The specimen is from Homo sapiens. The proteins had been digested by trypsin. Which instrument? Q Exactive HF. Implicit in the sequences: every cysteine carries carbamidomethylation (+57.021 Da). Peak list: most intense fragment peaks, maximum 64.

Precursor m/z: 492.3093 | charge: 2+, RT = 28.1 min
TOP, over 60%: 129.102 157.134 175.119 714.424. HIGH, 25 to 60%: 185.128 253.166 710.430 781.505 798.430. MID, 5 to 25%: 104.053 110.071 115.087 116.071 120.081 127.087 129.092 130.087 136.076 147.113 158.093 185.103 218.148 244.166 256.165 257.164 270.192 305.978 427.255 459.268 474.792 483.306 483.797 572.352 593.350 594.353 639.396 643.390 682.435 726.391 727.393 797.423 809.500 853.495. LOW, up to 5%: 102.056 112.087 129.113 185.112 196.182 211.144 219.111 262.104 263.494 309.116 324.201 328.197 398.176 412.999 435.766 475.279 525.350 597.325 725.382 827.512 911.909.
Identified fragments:
112.087	immonium R-NH3
129.113	immonium R
157.134	internal-AL-CO
158.093	y1-NH3
175.119	y1
185.128	internal-AL
253.166	b2-NH3
256.165	internal-AAL
257.164	y2-NH3
270.192	b2
324.201	b3-NH3
328.197	y3-NH3
427.255	y8-NH3++
435.766	y8++
459.268	y4
483.306	p-H2O++
483.797	p-NH3++
525.350	b5
572.352	y5
639.396	b6
643.390	y6
682.435	a7
710.430	b7
714.424	y7
781.505	a8
809.500	b8
853.495	y8-NH3
Proposed sequence: IRAALNAVR
Probability: 99%
Molecular formula: C42H78N16O11
Error: +0.5 ppm
Bond coverage: 8 of 8
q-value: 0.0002
Protein match: Na(+)/H(+) exchange regulatory cofactor NHE-RF1 (NHERF1, O14745)
Organism: Homo sapiens
Order taken from the database: none